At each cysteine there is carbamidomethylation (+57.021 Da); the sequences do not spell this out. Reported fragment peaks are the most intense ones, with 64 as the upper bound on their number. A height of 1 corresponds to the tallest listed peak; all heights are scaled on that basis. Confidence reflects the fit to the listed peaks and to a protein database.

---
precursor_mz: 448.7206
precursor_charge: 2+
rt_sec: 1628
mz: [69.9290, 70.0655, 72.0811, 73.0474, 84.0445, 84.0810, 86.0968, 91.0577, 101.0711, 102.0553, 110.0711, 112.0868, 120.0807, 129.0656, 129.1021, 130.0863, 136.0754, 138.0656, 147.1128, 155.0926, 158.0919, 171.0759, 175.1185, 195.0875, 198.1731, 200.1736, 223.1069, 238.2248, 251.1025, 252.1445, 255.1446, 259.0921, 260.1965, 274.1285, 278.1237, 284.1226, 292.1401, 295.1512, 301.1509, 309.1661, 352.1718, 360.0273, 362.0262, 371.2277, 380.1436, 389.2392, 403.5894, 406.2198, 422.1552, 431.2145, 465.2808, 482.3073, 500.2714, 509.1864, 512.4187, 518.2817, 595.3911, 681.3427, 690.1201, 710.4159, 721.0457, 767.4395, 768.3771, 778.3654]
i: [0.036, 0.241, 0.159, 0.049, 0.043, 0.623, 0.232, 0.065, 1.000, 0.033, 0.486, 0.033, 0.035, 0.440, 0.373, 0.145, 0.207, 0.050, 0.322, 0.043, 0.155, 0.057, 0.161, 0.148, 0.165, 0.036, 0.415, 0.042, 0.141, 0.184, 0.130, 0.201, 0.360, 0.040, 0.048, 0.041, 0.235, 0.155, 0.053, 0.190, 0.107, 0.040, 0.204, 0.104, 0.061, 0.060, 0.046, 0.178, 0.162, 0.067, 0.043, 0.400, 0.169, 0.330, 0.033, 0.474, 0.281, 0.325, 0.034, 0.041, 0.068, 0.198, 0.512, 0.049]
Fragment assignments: immonium E-H2O = 84.0445, immonium K-NH3 = 84.0810, immonium L/I = 86.0968, a2 = 101.0711, immonium E = 102.0553, b2 = 129.0656, y1-H2O = 129.1021, y1-NH3 = 130.0863, immonium Y = 136.0754, y1 = 147.1128, y2 = 260.1965, y3-H2O = 371.2277, int. SYE = 380.1436, y3 = 389.2392, int. YEE = 422.1552, y4-H2O = 500.2714, int. SYEE = 509.1864, y4 = 518.2817, y5 = 681.3427, y6 = 768.3771
Top candidate: GASYEEIK, confident, 99%
Modifications: none
Theoretical neutral mass: 895.4287 Da
Error: -2.3 ppm
Matched intensity: 52%
Bonds covered: 6 of 7
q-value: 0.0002
Measured neutral mass: 895.427 Da

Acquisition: The sample was taken from Schistosoma mansoni. Sample details: material: esophageal fragment of adult worm; time: adult, 45 days after mouse infection. Proteolysis: trypsin. The instrument used was Q Exactive HF.